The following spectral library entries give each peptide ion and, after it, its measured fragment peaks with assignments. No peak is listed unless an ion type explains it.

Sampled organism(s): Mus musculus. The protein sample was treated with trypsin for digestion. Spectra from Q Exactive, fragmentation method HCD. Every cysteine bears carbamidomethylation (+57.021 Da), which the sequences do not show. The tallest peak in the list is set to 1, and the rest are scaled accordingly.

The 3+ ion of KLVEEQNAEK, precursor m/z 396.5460
101.0712 [0.084] (Imm-Q);
102.0553 [0.195] (Imm-E);
129.1024 [1.000] (y1-H2O);
130.0860 [0.118] (y1-NH3);
147.1126 [0.167] (y1);
242.1864 [0.058] (b2);
258.1438 [0.184] (y2-H2O);
276.1551 [0.054] (y2);
323.2419 [0.077] (b3-H2O);
341.2539 [0.182] (b3);
347.1939 [0.112] (y3);
452.2871 [0.059] (b4-H2O);
461.2340 [0.159] (y4);
572.2715 [0.066] (y5-NH3);
599.3397 [0.066] (b5)
Assignment confidence: firm